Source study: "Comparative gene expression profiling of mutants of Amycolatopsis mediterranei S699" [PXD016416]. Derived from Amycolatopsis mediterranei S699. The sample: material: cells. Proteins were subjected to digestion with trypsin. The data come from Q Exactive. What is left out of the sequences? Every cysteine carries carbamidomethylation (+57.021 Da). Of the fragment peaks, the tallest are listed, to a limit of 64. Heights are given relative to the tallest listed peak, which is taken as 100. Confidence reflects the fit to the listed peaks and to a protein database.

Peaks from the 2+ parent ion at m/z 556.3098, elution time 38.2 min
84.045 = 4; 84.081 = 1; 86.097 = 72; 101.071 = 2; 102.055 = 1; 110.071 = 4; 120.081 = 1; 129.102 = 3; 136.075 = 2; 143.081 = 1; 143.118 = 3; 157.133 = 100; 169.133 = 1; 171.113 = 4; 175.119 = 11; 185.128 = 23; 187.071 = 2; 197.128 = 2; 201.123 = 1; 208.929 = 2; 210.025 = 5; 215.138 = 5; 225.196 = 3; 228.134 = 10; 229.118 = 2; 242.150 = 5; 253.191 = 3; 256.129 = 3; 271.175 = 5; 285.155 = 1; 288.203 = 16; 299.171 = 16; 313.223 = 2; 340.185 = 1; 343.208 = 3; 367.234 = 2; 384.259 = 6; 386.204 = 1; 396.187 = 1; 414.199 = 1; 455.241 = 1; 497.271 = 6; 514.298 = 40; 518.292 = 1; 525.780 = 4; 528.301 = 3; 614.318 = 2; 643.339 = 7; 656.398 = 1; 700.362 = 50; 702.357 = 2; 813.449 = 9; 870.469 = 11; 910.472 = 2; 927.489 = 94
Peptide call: AIGGLGEPELR
ID confidence: 99%
Bond coverage: 8 of 10
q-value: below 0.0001
Neutral mass: 1110.605 Da
Stretches of unproven order: A1-I2, P8-E9
Fragment assignments:
84.045 = 4 = imm. E-H2O; 84.081 = 1 = n/a; 86.097 = 72 = imm. L/I; 101.071 = 2 = n/a; 102.055 = 1 = imm. E; 110.071 = 4 = n/a; 120.081 = 1 = n/a; 129.102 = 3 = n/a; 136.075 = 2 = n/a; 143.081 = 1 = n/a; 143.118 = 3 = internal-IG-CO; 157.133 = 100 = a_2+; 169.133 = 1 = n/a; 171.113 = 4 = internal-IG; 175.119 = 11 = y_1+; 185.128 = 23 = b_2+; 187.071 = 2 = internal-GE; 197.128 = 2 = n/a; 201.123 = 1 = n/a; 208.929 = 2 = n/a; 210.025 = 5 = n/a; 215.138 = 5 = n/a; 225.196 = 3 = n/a; 228.134 = 10 = internal-IGG; 229.118 = 2 = n/a; 242.150 = 5 = b_3+; 253.191 = 3 = n/a; 256.129 = 3 = n/a; 271.175 = 5 = y_2-NH3+; 285.155 = 1 = internal-GGLG; 288.203 = 16 = y_2+; 299.171 = 16 = b_4+; 313.223 = 2 = n/a; 340.185 = 1 = internal-PEL; 343.208 = 3 = n/a; 367.234 = 2 = n/a; 384.259 = 6 = n/a; 386.204 = 1 = n/a; 396.187 = 1 = n/a; 414.199 = 1 = n/a; 455.241 = 1 = y_9-H2O++; 497.271 = 6 = y_4-NH3+; 514.298 = 40 = y_4+; 518.292 = 1 = n/a; 525.780 = 4 = n/a; 528.301 = 3 = n/a; 614.318 = 2 = n/a; 643.339 = 7 = y_5+; 656.398 = 1 = n/a; 700.362 = 50 = y_6+; 702.357 = 2 = n/a; 813.449 = 9 = y_7+; 870.469 = 11 = y_8+; 910.472 = 2 = n/a; 927.489 = 94 = y_9+